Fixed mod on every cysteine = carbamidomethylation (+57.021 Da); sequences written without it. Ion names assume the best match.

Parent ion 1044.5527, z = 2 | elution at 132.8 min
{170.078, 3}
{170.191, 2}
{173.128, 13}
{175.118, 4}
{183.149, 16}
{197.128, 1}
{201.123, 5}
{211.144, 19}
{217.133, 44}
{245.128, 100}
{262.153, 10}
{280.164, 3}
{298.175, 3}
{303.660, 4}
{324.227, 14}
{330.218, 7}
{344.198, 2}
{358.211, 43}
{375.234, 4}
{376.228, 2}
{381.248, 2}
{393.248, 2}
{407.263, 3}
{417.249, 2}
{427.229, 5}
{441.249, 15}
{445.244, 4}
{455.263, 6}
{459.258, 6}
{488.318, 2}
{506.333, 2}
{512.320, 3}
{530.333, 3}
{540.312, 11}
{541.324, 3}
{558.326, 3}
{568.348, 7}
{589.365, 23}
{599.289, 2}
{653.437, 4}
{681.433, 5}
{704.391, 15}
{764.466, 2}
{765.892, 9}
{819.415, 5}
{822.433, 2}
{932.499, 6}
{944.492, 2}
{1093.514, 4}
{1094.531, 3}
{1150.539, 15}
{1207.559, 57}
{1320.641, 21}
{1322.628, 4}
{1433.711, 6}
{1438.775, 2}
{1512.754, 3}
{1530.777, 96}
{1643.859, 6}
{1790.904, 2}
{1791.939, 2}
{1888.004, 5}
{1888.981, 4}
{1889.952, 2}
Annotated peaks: none made
Suggested sequence: unknown
Observed mass: 2087.091 Da

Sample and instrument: The study covers Caenorhabditis elegans and Homo sapiens. The proteins had been digested by trypsin. Measured on Q Exactive HF (HCD).